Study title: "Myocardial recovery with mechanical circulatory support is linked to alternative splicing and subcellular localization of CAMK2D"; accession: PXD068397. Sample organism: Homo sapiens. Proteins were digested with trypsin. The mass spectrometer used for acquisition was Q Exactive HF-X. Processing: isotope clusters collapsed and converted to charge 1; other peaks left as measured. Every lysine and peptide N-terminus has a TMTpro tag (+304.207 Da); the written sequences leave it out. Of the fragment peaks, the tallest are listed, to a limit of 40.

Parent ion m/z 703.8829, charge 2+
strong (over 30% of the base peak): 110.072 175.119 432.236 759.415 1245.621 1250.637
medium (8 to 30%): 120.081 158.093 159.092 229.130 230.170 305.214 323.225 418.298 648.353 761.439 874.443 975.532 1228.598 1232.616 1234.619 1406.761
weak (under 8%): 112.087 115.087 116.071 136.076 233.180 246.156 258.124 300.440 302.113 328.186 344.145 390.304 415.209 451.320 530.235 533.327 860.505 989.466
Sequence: LDDLVN(+0.98)WAR
Probability correct: 99%
Precursor error: -1.0 ppm
Explained intensity: 62%
Measured neutral mass: 1405.751 Da
Order taken from the database: none
Fragment ions:
m/z 175.119: y1
m/z 246.156: y2
m/z 432.236: y3
m/z 759.415: y6
m/z 874.443: y7
m/z 989.466: y8
m/z 418.298: b1
m/z 533.327: b2
m/z 648.353: b3
m/z 761.439: b4
m/z 860.505: b5
m/z 975.532: b6
m/z 158.093: y1-NH3
m/z 229.130: y2-NH3
m/z 415.209: y3-NH3
m/z 530.235: y4-NH3
m/z 390.304: a1
m/z 1406.761: p
m/z 258.124: internal WA
m/z 302.113: internal N(+0.98)W
m/z 328.186: internal DLV
m/z 344.145: internal DDL
m/z 112.087: R-NH3 immonium
m/z 159.092: W immonium
m/z 305.214: intact tag